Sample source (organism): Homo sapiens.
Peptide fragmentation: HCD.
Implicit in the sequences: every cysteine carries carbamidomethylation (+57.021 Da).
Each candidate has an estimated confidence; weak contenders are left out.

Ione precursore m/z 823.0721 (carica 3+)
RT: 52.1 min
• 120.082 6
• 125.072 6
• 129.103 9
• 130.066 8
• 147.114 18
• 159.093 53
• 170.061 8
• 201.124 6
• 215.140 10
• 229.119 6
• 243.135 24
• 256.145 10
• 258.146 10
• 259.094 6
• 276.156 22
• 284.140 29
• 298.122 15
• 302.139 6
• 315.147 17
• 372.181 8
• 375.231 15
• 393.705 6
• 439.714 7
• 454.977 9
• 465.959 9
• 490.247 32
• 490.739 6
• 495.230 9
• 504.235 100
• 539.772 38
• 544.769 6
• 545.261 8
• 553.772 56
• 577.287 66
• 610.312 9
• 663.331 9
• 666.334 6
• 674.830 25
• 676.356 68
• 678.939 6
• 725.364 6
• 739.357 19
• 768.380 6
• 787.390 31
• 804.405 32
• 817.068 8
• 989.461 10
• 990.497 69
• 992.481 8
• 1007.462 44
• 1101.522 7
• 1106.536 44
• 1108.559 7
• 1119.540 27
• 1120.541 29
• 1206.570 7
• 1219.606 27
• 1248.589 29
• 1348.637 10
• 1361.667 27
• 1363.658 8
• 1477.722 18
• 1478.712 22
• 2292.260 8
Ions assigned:
mz,ion
147.114,y1
276.156,y2
375.231,y3
490.247,y4
577.287,y5
676.356,y6
804.405,y7
990.497,y8
1119.540,y9
1248.589,y10
1361.667,y11
284.140,b2
663.331,b5
439.714,b7++
1007.462,b8
504.235,b8++
1106.536,b9
553.772,b9++
1219.606,b10
610.312,b10++
674.830,b11++
1477.722,b12
739.357,b12++
989.461,b16++
129.103,y1-H2O
258.146,y2-H2O
130.066,y2-NH3++
787.390,y7-NH3
393.705,y7-H2O++
1101.522,y9-H2O
495.230,b8-H2O++
544.769,b9-H2O++
545.261,b9-NH3++
256.145,a2
817.068,precursor-H2O+++
201.124,int(EV-CO)
215.140,int(LE-CO)
229.119,int(EV)
243.135,int(LE)
259.094,int(EE)
302.139,int(VSD)
315.147,int(WQ)
372.181,int(LEE)
159.093,immonium W
1120.541,y9 13C
Candidate peptides:
* PWLEHTNEVLEEWQVSDVEK: confident
Mods: none
Monoisotopic mass: 2466.1703 Da
Precursor mass error: +9.8 ppm
Explained intensity: 85%
Bonds covered: 15 of 19